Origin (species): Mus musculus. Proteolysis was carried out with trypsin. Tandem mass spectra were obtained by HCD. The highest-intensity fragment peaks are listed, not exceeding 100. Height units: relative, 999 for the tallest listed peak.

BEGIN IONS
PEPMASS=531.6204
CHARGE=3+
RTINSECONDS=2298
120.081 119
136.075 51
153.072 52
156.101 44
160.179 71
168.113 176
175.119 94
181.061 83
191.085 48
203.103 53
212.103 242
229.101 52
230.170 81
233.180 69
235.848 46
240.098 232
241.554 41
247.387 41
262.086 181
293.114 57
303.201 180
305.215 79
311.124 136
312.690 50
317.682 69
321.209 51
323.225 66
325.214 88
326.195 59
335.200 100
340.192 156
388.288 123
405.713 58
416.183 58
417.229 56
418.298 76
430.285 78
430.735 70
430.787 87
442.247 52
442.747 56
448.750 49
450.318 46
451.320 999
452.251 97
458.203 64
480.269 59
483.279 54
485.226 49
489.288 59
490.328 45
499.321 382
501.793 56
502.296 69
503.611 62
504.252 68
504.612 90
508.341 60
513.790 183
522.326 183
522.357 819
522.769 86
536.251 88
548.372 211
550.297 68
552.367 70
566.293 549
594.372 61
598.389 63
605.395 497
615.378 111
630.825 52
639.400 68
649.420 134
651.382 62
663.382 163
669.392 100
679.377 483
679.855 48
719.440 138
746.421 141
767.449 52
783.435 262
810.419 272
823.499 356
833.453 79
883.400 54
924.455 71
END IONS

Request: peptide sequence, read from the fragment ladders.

The uncharged mass of the precursor at m/z 531.6204 (3+) is 1591.839 Da.

y series, C-terminal residue first, counted from water plus a proton (19.018):
y1 451.320: +432.302 = K(+304.21)
y2 522.357: +71.037 = A
y3 669.392: +147.035 = M(+15.99)
y4 783.435: +114.043 = N
Step from the last y ion to MH+: 809.41 = a gap (residues unknown)

b series read N-terminus first; origin at a proton (1.007):
b1 452.251: +451.244 = M(+15.99) with the terminal +304.21
b2 566.293: +114.042 = N
b3 679.377: +113.084 = L/I
b4 810.419: +131.042 = M
b5 924.455: +114.036 = N
Delta mass, final b ion to full peptide (MH+ minus water): 650.38 = a gap (residues unknown)

Calculated mass 1591.838 Da; matched peptide [TMTpro]-M[Oxidation]NLMNM[Oxidation]AK[TMTpro]. The ladders do not distinguish L from I.

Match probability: 0.99
Peak annotations: 303.20 is y3-CH4SO^2, 305.22 is whole tag, 335.20 is y3^2, 451.32 is y1, 452.25 is b1, 502.30 is b2-CH4SO, 522.36 is y2, 566.29 is b2, 605.40 is y3-CH4SO, 615.38 is b3-CH4SO, 651.38 is a3, 669.39 is y3, 679.38 is b3, 719.44 is y4-CH4SO, 746.42 is b4-CH4SO, 783.44 is y4, 810.42 is b4, 924.46 is b5